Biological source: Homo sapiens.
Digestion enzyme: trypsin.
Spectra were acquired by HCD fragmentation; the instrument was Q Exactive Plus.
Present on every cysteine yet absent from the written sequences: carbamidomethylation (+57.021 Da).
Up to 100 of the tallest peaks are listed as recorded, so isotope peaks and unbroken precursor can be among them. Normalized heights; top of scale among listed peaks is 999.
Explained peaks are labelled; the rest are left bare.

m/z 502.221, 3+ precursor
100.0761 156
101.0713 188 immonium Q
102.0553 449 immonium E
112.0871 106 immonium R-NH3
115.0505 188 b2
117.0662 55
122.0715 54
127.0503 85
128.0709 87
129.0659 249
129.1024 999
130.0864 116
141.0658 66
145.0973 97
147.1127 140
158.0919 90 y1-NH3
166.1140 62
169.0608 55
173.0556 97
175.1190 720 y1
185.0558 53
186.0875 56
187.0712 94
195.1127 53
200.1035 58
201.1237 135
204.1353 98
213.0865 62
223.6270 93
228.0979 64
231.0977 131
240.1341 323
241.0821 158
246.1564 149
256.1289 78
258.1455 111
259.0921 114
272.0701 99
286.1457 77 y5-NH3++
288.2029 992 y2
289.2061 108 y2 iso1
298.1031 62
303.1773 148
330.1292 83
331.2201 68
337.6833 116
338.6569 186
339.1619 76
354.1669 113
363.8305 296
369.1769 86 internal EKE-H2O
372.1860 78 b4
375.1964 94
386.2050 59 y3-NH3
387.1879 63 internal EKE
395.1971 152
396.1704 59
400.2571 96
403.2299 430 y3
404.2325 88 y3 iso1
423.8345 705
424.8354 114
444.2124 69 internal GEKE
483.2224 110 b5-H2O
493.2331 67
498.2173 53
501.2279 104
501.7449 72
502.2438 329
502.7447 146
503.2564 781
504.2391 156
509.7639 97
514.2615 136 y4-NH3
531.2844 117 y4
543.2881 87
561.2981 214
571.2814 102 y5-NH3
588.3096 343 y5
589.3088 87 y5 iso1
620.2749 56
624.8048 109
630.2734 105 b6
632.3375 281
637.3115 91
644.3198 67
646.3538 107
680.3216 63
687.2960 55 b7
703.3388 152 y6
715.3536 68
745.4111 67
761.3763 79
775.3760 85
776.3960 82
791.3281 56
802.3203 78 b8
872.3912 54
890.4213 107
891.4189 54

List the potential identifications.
{"GGEKEEGDDGQDLR": "confident, 99%"}

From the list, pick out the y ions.
y1, y2, y3, y4, y5 and y6.